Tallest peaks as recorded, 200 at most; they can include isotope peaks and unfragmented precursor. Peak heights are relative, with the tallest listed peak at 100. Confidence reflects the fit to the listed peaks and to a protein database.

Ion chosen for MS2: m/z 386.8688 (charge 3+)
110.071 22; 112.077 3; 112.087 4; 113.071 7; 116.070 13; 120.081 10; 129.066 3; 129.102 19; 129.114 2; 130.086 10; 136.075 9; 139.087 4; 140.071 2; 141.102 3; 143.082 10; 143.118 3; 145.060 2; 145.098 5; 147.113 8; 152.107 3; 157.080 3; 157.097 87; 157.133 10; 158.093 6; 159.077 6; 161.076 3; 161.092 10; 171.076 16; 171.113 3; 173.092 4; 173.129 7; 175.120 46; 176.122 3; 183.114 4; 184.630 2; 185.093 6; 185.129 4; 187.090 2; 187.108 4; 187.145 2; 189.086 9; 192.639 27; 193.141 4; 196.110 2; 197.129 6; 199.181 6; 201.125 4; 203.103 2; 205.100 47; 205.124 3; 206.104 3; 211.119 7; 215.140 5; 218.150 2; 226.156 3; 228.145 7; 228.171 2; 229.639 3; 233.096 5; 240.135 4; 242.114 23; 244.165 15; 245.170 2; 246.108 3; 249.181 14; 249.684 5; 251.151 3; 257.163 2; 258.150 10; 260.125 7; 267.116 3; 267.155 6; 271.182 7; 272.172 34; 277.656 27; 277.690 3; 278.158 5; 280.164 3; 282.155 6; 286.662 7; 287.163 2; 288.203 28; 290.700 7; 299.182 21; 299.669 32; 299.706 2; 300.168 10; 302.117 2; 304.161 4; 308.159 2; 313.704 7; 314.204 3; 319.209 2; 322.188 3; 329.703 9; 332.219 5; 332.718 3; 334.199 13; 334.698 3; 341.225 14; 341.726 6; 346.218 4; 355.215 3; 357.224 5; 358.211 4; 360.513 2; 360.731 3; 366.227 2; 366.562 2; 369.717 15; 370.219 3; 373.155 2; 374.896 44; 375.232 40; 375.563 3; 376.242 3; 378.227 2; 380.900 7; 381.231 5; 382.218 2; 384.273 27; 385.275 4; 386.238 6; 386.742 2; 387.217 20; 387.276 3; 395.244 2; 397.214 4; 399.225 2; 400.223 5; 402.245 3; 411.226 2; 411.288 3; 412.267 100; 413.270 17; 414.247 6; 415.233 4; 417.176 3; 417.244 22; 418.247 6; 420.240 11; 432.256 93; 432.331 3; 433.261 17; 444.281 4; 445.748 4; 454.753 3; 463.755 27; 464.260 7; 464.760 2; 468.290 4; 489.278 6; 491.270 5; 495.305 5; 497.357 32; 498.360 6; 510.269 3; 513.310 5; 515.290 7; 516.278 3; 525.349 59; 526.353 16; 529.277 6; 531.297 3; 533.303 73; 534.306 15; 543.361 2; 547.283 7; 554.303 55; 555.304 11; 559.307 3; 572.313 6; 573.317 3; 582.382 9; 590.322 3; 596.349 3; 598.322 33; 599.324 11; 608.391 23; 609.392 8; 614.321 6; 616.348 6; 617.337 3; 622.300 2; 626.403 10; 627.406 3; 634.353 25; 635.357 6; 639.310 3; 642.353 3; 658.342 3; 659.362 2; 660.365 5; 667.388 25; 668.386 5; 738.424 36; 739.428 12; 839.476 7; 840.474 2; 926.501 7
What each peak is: H immonium at 110.07 | R-17 immonium at 112.09 | R immonium at 129.11 | y(1)-17 at 158.09 | y(1) at 175.12 | y(1) M+1 at 176.12 | a(2) at 205.10 | a(2) M+1 at 206.10 | b(2) at 233.10 | internal STA-18 at 242.11 | internal STA at 260.13 | y(4)(2+) at 277.66 | y(4)(2+) M+1 at 278.16 | y(2) at 288.20 | b(3)-18 at 302.12 | internal ALH at 322.19 | y(5)(2+) at 334.20 | y(5)(2+) M+1 at 334.70 | y(6)(2+) at 369.72 | y(6)(2+) M+1 at 370.22 | y(3)-17 at 400.22 | y(3) at 417.24 | y(3) M+1 at 418.25 | y(7)(2+) at 420.24 | y(8)-18(2+) at 454.75 | y(8)(2+) at 463.76 | y(8)(2+) M+1 at 464.26 | y(8)(2+) M+2 at 464.76 | y(9)(2+) at 529.28 | y(4) at 554.30 | y(4) M+1 at 555.30 | y(5) at 667.39 | y(5) M+1 at 668.39 | y(6) at 738.42 | y(6) M+1 at 739.43 | y(7) at 839.48 | y(7) M+1 at 840.47 | y(8) at 926.50
Possible peptides:
1. TMSTALHELR (prob. 0.99)
Precursor error: -1.5 ppm
Share of listed intensity explained: 25%
Backbone bonds with an ion: 9 of 9
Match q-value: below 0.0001
Precursor neutral mass: 1157.585 Da
Order not fixed by the main ion series: none

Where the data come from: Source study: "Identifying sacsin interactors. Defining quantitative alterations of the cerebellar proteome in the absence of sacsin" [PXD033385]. The study's record names Homo sapiens and Mus musculus. Experimental condition: strain: C57BL/6; material: cerebellum; genotype: wild type; extract: whole tissue lysate (8 M urea); method: Orbitrap Exploris 480. The peptides result from digestion with trypsin. Note that fragmentation was by HCD.